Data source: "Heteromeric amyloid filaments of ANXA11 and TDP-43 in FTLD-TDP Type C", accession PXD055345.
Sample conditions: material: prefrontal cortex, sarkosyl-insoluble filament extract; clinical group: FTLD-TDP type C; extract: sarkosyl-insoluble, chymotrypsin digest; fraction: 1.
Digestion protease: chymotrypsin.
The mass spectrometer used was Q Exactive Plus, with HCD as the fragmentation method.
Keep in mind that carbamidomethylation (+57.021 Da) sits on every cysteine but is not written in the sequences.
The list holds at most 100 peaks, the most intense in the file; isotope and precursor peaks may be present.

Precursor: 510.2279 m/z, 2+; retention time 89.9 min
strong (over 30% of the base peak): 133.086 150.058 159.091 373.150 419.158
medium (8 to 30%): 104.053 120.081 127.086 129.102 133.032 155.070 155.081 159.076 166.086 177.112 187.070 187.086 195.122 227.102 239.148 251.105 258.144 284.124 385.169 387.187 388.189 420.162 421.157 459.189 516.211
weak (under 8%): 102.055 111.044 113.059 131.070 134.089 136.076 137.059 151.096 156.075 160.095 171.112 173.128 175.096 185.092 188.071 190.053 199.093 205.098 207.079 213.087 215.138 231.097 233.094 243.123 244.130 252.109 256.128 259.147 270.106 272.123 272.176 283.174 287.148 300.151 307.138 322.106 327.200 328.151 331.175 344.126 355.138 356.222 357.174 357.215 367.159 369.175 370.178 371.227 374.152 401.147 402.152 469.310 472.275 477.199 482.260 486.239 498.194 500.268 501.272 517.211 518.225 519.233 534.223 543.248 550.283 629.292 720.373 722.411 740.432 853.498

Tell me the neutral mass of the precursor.
By the relation M = (m/z − 1.00728) × 2, M is 1018.441 Da.

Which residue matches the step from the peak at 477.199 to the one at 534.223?
The gap is 57.024, which matches glycine (G), residue mass 57.021.

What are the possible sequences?
DAWIGPETM (confidence 99%)

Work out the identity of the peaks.
159.09 imm(W)
150.06 y1
373.15 b3
251.11 y2
159.08 a2
104.05 imm(M)
284.12 int. GPE
516.21 y5-H2O
187.07 b2
385.17 int. GPET
459.19 y4-H2O
160.10 imm(W) 13C
534.22 y5
477.20 y4
374.15 b3 13C
486.24 b4
355.14 b3-H2O
102.06 imm(E)
629.29 y6-H2O
543.25 b5
233.09 y2-H2O
328.15 int. PET
252.11 y2 13C
517.21 y5-H2O 13C

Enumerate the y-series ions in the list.
y1, y2, y4 and y5.

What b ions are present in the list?
b2, b3, b4 and b5.